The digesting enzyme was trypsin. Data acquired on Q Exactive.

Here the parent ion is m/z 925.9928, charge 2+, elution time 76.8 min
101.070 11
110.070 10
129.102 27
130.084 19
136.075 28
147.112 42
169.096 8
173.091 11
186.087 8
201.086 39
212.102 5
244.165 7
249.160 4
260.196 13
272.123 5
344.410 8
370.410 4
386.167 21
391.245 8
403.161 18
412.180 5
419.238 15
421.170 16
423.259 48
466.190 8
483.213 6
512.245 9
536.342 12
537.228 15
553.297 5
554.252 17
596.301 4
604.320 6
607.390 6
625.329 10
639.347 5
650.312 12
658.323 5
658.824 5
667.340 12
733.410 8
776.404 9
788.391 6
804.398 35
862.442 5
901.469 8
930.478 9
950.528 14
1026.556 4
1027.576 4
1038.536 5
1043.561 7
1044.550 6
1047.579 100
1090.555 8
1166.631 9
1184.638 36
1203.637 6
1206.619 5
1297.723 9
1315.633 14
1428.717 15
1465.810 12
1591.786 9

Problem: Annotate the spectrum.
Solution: {"y(1) +K": 147.112, "y(2) +L": 260.196, "y(3) +Y": 423.259, "y(4) +I": 536.342, "y(9)": 950.528, "y(10) +P": 1047.579, "y(11) +H": 1184.638, "y(12) +L": 1297.723, "y(14) +PA": 1465.810, "y(14) 2+": 733.410, "b(2) +AE": 201.086, "b(3) +A": 272.123, "b(4) +N": 386.167, "b(5) +P": 483.213, "b(6) +A": 554.252, "b(7) +L": 667.340, "b(8) +H": 804.398, "b(14)": 1315.633, "b(14) 2+": 658.323, "b(15) +I": 1428.717, "b(16) +Y": 1591.786, "y(1)-H2O": 129.102, "y(1)-NH3": 130.084, "y(11)-H2O": 1166.631, "b(5)-NH3": 466.190, "b(6)-NH3": 537.228, "b(7)-NH3": 650.312, "a(2)": 173.091, "a(7)": 639.347, "a(8)": 776.404, "int. PA": 169.096, "int. AN": 186.087, "int. NP": 212.102, "int. EANP": 412.180, "int. PALH": 419.238, "int. PGQSAA": 512.245, "imm Q": 101.070, "imm H": 110.070, "imm Y": 136.075, "b(14) 2+ M+1": 658.824}

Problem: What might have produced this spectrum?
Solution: AEANPALHPGQSAAIYLK (confidence 99%)
Looks chimeric with: EYQVQLDIAM[Oxidation]QSGKPK/2 at m/z 925.97, with y(2) 244.165, b(3) 421.170, y(8) 862.442, y(10) 1090.555, y(11) 1203.637